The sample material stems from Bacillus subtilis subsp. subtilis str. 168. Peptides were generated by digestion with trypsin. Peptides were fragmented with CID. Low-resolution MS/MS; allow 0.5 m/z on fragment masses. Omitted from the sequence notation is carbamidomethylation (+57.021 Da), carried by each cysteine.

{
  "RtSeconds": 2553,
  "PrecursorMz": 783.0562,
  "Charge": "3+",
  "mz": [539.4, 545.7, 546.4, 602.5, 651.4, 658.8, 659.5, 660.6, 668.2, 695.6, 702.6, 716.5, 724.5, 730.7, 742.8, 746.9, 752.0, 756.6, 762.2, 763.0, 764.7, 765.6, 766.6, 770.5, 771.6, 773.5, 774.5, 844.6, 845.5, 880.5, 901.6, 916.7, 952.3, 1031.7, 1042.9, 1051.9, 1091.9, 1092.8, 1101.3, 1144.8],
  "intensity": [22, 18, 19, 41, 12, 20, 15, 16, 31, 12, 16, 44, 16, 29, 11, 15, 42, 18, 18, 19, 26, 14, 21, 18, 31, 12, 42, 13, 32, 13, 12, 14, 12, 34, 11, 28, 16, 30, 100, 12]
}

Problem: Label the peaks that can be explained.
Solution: 546.4 = y6, 660.6 = y7 +N, 774.5 = y8 +N, 845.5 = y9 +A, 916.7 = y10 +A, 1031.7 = y11 +D, 1144.8 = y12 +L, 545.7 = b9²⁺, 602.5 = b10²⁺ +I, 658.8 = b11²⁺ +L, 716.5 = b12²⁺ +D, 752.0 = b13²⁺ +A, 844.6 = b15²⁺ +AN, 901.6 = b16²⁺ +N, 952.3 = b17²⁺ +T, 1051.9 = b20²⁺ +GAA, 1101.3 = b21²⁺ +V

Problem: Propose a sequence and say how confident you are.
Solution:
- TM[Oxidation]EERLANEILDAANNTGAAVK 99%